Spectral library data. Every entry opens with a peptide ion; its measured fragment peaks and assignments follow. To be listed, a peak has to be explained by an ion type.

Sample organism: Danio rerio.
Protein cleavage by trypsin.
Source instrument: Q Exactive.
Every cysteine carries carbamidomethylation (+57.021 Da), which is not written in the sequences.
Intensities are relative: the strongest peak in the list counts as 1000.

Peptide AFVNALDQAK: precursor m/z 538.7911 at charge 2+
86.097 | 1000 (imm. L/I)
120.081 | 603 (imm. F)
191.118 | 258 (a2)
129.102 | 251 (y1-H2O)
147.113 | 186 (y1)
84.081 | 176 (imm. K-NH3)
219.113 | 171 (b2)
84.045 | 146 (imm. Q-NH3)
759.394 | 114 (y7)
201.123 | 109 (y2-NH3)
130.086 | 98 (y1-NH3)
87.056 | 77 (imm. N)
101.071 | 76 (imm. Q)
858.467 | 70 (y8)
461.234 | 58 (y4)
645.356 | 53 (y6)
574.321 | 49 (y5)
88.040 | 47 (imm. D)
200.139 | 44 (y2-H2O)
218.149 | 42 (y2)
329.181 | 39 (y3-NH3)
285.156 | 27 (VNA internal)
346.208 | 27 (y3)
742.368 | 23 (y7-NH3)
Estimated confidence: confident

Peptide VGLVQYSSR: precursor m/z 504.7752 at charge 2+
86.097 | 1000 (imm. L/I)
72.081 | 435 (imm. V)
129.102 | 283 (a2)
640.303 | 241 (y5)
136.075 | 238 (imm. Y)
84.045 | 171 (imm. Q-NH3)
101.071 | 164 (imm. Q)
175.119 | 160 (y1)
739.370 | 149 (y6)
270.180 | 135 (b3)
512.245 | 126 (y4)
909.475 | 88 (y8)
157.097 | 60 (b2)
623.280 | 53 (y5-NH3)
349.183 | 45 (y3)
158.092 | 38 (y1-NH3)
622.296 | 33 (y5-H2O)
852.457 | 24 (y7)
112.087 | 24 (imm. R-NH3)
Estimated confidence: confident

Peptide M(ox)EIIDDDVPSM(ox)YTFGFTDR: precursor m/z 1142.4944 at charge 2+
1273.584 | 1000 (y11-CH4SO)
390.168 | 903 (b3)
1337.581 | 714 (y11)
277.085 | 523 (b2)
175.119 | 175 (y1)
326.171 | 152 (b3-CH4SO)
1717.735 | 151 (y15-CH4SO)
1781.736 | 129 (y15)
595.282 | 122 (y5)
742.350 | 113 (y6)
1830.810 | 111 (y16-CH4SO)
843.398 | 106 (y7)
249.090 | 95 (a2)
1006.459 | 94 (y8)
362.173 | 85 (a3)
259.074 | 83 (b2-H2O)
848.327 | 79 (b7)
1602.709 | 76 (y14-CH4SO)
1894.808 | 74 (y16)
1436.661 | 74 (y12)
503.253 | 71 (b4)
1487.681 | 64 (y13-CH4SO)
1551.684 | 59 (y13)
1667.707 | 58 (y14 13C)
372.156 | 57 (b3-H2O)
213.086 | 56 (b2-CH4SO)
1666.711 | 52 (y14)
459.172 | 51 (IDDD internal)
445.156 | 49 (DDDV internal)
618.282 | 41 (b5)
475.257 | 41 (a4)
1153.506 | 41 (y9)
185.091 | 41 (PS internal)
733.302 | 41 (b6)
883.405 | 38 (b8-CH4SO)
919.408 | 38 (a8)
290.147 | 38 (y2)
1176.534 | 37 (y10-CH4SO)
167.081 | 32 (PS-H2O internal)
669.300 | 31 (y11(2+))
346.086 | 30 (DDD internal)
1320.577 | 29 (y11-NH3)
243.134 | 29 (EI internal)
439.256 | 27 (b4-CH4SO)
1240.546 | 25 (y10)
229.118 | 24 (ID internal)
830.327 | 23 (b7-H2O)
947.405 | 22 (b8)
227.174 | 22 (II internal)
1319.585 | 22 (y11-H2O)
199.179 | 22 (II-CO internal)
215.139 | 21 (EI-CO internal)
Estimated confidence: confident

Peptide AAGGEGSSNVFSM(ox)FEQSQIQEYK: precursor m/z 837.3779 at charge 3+
895.451 | 1000 (y7)
567.277 | 630 (y4)
310.176 | 610 (y2)
830.362 | 592 (b10)
1023.509 | 585 (y8)
680.362 | 469 (y5)
1152.552 | 458 (y9)
1006.486 | 450 (y8-NH3)
1299.620 | 435 (y10)
550.252 | 394 (y4-NH3)
439.219 | 333 (y3)
421.211 | 331 (y3-H2O)
235.074 | 261 (SM(ox) internal)
258.108 | 250 (EQ internal)
731.296 | 247 (b9)
808.422 | 244 (y6)
549.266 | 219 (y4-H2O)
812.352 | 218 (b10-H2O)
813.341 | 217 (b10-NH3)
1046.450 | 204 (b12-H2O)
977.429 | 199 (b11)
382.141 | 182 (FSM(ox) internal)
277.118 | 180 (FE internal)
240.098 | 178 (EQ-H2O internal)
244.092 | 178 (GGE internal)
216.097 | 172 (QS internal)
1135.530 | 151 (y9-NH3)
1134.537 | 140 (y9-H2O)
386.167 | 130 (b5)
791.400 | 130 (y6-NH3)
1005.499 | 128 (y8-H2O)
1211.498 | 127 (b13)
713.282 | 120 (b9-H2O)
371.192 | 115 (IQE internal)
267.115 | 112 (M(ox)F-CO internal)
187.071 | 111 (GE internal)
249.123 | 110 (FE-CO internal)
512.209 | 108 (b7-H2O)
364.132 | 107 (FSM(ox)-H2O internal)
242.149 | 105 (QI internal)
1533.692 | 105 (y12)
960.418 | 104 (b11-H2O 13C)
405.176 | 103 (FEQ internal)
424.150 | 102 (M(ox)FE internal)
295.110 | 98 (M(ox)F internal)
511.184 | 97 (SM(ox)FE internal)
714.270 | 91 (b9-NH3)
344.156 | 90 (QSQ internal)
257.124 | 90 (b4)
959.416 | 90 (b11-H2O)
217.064 | 90 (SM(ox)-H2O internal)
530.221 | 86 (b7)
315.128 | 85 (AGGE internal)
503.252 | 85 (y8-H2O(2+))
326.146 | 85 (QSQ-H2O internal)
1193.484 | 82 (b13-H2O)
186.088 | 79 (AGG internal)
878.424 | 70 (y7-NH3)
1064.465 | 69 (b12)
599.240 | 65 (b8-H2O)
443.188 | 65 (b6)
202.082 | 63 (SN internal)
802.366 | 62 (a10)
301.150 | 62 (SNV internal)
200.103 | 61 (b3)
457.240 | 61 (QSQI internal)
1446.656 | 61 (y11)
1616.759 | 61 (y13-CH4SO)
358.171 | 61 (a5)
329.181 | 60 (SQI internal)
292.165 | 59 (y2-H2O)
368.155 | 58 (b5-H2O)
715.321 | 57 (y11-NH3(2+))
301.114 | 57 (GGEG internal)
1680.752 | 56 (y13)
Estimated confidence: confident